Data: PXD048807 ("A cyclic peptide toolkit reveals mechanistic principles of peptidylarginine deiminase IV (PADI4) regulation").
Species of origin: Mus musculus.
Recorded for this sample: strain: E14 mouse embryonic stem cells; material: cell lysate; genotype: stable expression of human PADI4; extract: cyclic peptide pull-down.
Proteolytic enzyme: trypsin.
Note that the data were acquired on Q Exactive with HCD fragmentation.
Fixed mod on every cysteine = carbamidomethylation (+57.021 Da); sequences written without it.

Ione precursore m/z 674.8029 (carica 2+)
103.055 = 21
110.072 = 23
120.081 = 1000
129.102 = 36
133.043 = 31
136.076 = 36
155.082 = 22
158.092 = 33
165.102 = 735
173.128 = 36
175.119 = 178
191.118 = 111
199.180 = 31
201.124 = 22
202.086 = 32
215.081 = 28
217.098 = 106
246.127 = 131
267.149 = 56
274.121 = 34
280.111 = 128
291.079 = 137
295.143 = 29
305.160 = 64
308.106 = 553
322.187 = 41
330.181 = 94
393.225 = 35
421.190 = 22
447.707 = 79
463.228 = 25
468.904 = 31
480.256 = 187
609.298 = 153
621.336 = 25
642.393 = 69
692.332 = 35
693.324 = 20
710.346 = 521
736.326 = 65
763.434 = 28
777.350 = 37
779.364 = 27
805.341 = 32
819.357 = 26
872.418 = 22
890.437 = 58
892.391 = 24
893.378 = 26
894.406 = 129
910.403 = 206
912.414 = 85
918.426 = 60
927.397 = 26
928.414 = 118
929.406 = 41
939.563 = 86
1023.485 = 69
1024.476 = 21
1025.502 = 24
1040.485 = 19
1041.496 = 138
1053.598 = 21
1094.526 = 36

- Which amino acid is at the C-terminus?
  Arginine (R)

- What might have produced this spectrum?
  FCIW(diox)TESAFR, probability 0.90

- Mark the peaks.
  175.12 y1; 322.19 y2; 393.23 y3; 480.26 y4; 609.30 y5; 710.35 y6; 928.41 y7; 1041.50 y8; 308.11 b2; 421.19 b3; 158.09 y1-NH3; 305.16 y2-NH3; 463.23 y4-NH3; 692.33 y6-H2O; 693.32 y6-NH3; 910.40 y7-H2O; 1023.49 y8-H2O; 1024.48 y8-NH3; 280.11 a2; 246.13 internal CI-CO; 274.12 internal CI; 120.08 imm. F; 133.04 imm. C(cam)